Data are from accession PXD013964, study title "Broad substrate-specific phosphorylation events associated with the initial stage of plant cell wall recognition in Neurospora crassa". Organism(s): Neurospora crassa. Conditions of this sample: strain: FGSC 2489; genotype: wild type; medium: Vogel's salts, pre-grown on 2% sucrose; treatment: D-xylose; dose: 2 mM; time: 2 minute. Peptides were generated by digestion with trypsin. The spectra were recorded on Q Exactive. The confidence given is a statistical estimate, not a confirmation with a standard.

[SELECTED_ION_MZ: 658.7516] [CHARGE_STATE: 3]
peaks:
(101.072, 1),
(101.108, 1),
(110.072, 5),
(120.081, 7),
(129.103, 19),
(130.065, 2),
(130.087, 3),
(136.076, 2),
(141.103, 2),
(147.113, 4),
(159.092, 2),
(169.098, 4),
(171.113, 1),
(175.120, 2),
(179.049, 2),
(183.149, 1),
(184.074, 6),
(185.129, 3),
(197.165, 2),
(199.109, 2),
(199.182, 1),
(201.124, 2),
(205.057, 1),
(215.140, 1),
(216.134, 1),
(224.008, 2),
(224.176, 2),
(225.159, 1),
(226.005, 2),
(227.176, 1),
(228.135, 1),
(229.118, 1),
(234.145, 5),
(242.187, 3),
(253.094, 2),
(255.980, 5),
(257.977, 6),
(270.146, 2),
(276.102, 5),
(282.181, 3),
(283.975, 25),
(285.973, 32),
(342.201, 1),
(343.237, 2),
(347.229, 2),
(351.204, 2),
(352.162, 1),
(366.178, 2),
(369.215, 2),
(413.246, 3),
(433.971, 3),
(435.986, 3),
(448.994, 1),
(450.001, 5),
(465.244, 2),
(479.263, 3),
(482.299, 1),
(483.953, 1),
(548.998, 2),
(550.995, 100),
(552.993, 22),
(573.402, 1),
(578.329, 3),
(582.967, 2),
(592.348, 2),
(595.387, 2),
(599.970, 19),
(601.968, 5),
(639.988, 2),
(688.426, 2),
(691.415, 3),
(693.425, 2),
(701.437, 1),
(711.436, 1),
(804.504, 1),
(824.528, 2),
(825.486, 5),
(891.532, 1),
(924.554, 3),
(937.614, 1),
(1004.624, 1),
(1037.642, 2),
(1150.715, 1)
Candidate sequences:
1. KLTPALSLLLVHDLLLSK, 90%
Modified residues: none
Chemical formula: C93H164N22O24
Calculated mass: 1973.2289 Da
Precursor error: +2.1 ppm
Share of listed intensity explained: 18%
Bond coverage: 12 of 17
Source protein: NOL1/NOP2/Sun domain family protein (NCU00308, Q7RZQ6)
Protein's organism: Neurospora crassa
Order not shown by the fragments: K1-L2, P4-S7
Peak assignments: y1 (147.113), y2 (234.145), y3 (347.229), y5 (573.402), y6 (688.426), y7 (825.486), y7++ (413.246), y8 (924.554), y9 (1037.642), y10 (1150.715), b2 (242.187), b3 (343.237), b7 (711.436), b8 (824.528), b9 (937.614), b13++ (701.437), y1-H2O (129.103), y1-NH3 (130.087), y2-H2O (216.134), b2-H2O (224.176), b2-NH3 (225.159), b7-H2O (693.425), a1 (101.108), immonium H (110.072)